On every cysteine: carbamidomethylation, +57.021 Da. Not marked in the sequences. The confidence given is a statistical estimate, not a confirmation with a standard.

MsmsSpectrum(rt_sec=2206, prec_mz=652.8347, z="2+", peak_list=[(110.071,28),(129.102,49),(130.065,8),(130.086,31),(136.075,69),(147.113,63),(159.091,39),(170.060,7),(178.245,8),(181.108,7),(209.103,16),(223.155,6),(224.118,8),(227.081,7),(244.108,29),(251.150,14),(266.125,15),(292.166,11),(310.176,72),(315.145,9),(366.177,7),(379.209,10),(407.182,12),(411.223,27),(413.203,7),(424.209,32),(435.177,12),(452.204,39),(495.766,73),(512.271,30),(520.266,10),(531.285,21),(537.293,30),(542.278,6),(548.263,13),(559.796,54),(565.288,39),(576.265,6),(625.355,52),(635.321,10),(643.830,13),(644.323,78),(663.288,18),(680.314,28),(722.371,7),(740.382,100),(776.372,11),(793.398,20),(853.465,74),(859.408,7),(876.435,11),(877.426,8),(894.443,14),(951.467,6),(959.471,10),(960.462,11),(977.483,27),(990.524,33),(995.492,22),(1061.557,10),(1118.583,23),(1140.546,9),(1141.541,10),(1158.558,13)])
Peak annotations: immonium H 110.07, y1-18 129.10, y1-17 130.09, immonium Y 136.08, y1 147.11, immonium W 159.09, internal AH-28 181.11, internal AH 209.10, internal HL-28 223.16, b2 244.11, internal HL 251.15, internal GAH 266.13, y2-18 292.17, y2 310.18, b3 315.15, internal HLN(+0.98) 366.18, internal GAHL 379.21, y3 411.22, a4 424.21, b4 452.20, y8^2 495.77, y4 512.27, y9^2 531.29, a5 537.29, y10^2 559.80, b5 565.29, y5 625.36, prec-18^2 643.83, prec-17^2 644.32, b6-17 663.29, b6 680.31, y6-18 722.37, y6 740.38, b7-17 776.37, b7 793.40, y7 853.47, b8-18 876.44, b8-17 877.43, b8 894.44, b9-18 977.48, y8 990.52, b9 995.49, y9 1061.56, y10 1118.58, b10-18 1140.55, b10-17 1141.54, b10 1158.56
Proposed sequence: WGAHLN(+0.98)LTTYK
Assignment confidence: confident, 99%
Other possibilities: n/a
Modifications: deamidation on N6
Elemental formula: C61H89N15O17
Theoretical neutral mass: 1303.6561 Da
Cleavages seen: 10 of 10
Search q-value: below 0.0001
Measured neutral mass: 1303.655 Da

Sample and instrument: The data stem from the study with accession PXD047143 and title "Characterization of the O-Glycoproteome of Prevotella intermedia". Organism of origin: Prevotella intermedia ATCC 25611 = DSM 20706. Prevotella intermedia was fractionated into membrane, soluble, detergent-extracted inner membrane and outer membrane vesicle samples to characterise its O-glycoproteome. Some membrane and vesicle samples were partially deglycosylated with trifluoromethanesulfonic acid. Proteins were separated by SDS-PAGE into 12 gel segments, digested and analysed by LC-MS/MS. Sample details: strain: ATCC 25611. The digest was prepared with trypsin. These spectra were measured on Orbitrap Fusion Lumos.